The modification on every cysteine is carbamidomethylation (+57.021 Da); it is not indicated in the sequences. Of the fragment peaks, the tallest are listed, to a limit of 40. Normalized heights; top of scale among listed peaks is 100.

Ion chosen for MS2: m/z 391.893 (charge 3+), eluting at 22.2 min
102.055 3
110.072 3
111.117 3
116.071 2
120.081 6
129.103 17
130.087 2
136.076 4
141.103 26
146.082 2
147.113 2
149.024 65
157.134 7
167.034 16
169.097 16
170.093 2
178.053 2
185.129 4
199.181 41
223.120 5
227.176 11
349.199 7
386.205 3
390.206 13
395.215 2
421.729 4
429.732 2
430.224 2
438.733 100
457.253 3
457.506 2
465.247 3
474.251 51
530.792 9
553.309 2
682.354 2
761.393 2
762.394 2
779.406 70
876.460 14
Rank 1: IIAPPERKYS (99%)
Modified residues: none
Chemical formula: C54H88N14O15
Matched intensity: 72%
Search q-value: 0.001
Observed mass: 1172.657 Da
Annotated peaks:
ion	m/z
y4	553.31
y5	682.35
y6	779.41
y6^2	390.21
y7	876.46
y7^2	438.73
y8^2	474.25
y9^2	530.79
b2	227.18
y6-18	761.39
y7-18^2	429.73
y7-17^2	430.22
y8-18^2	465.25
a2	199.18
internal-AP-28	141.10
internal-IA-28	157.13
internal-AP	169.10
internal-IA	185.13
Imm-E	102.06
Imm-Y	136.08

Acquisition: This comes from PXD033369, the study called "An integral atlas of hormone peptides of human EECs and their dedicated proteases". The analysed material came from Homo sapiens. Human ileum-derived organoids with doxycycline-inducible NEUROG3 were differentiated into enteroendocrine cells to study prohormone processing. CRISPR-Cas9 knockouts of hormone-processing proteases (PCSK1, PCSK2, PCSK1/PCSK2, CPE, CPB1 and others) were compared with parental and wild-type sibling clones by peptidomics of intracellular lysates and stimulated secretomes, in technical triplicates. Conditions of this sample: genotype: wild type. Peptides analyzed as is, no protease digest. Recorded on Orbitrap Exploris 480.